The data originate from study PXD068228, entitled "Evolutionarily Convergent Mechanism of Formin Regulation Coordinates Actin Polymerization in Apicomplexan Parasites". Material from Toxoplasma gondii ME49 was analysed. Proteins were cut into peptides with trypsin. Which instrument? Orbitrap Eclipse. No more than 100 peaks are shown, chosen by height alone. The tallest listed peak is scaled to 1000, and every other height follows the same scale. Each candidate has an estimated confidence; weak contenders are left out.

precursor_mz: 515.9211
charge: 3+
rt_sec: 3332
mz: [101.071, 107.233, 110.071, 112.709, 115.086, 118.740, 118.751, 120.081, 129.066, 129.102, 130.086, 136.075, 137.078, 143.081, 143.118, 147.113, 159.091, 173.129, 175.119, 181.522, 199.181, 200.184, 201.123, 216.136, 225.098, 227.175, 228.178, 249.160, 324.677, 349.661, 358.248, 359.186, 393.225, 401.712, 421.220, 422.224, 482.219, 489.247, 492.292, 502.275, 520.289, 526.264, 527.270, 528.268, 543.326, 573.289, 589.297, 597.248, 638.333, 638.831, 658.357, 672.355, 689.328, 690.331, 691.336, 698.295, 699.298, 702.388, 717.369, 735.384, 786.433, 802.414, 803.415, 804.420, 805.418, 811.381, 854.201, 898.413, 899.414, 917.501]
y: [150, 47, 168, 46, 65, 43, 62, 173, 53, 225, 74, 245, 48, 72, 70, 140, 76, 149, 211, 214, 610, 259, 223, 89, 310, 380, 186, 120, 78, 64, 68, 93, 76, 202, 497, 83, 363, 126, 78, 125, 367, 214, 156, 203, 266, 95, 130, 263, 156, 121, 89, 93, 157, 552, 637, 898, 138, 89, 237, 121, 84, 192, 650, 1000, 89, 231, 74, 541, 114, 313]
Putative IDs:
* HSPVVQSLTDC(+57.02)FR [99%]
Elemental formula: C66H104N20O21S
Theoretical neutral mass: 1544.7406 Da
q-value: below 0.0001
Observed mass: 1544.741 Da
Identified fragments: 175.12 (y1), 482.22 (y3), 597.25 (y4), 698.30 (y5), 811.38 (y6), 898.41 (y7), 225.10 (b2), 421.22 (b4), 520.29 (b5), 324.68 (b6++), 735.38 (b7), 502.28 (b5-H2O), 717.37 (b7-H2O), 359.19 (b7-H2O++), 393.23 (a4), 492.29 (a5), 101.07 (imm. Q), 110.07 (imm. H), 120.08 (imm. F), 422.22 (b4 M+1), 699.30 (y5 M+1), 899.41 (y7 M+1)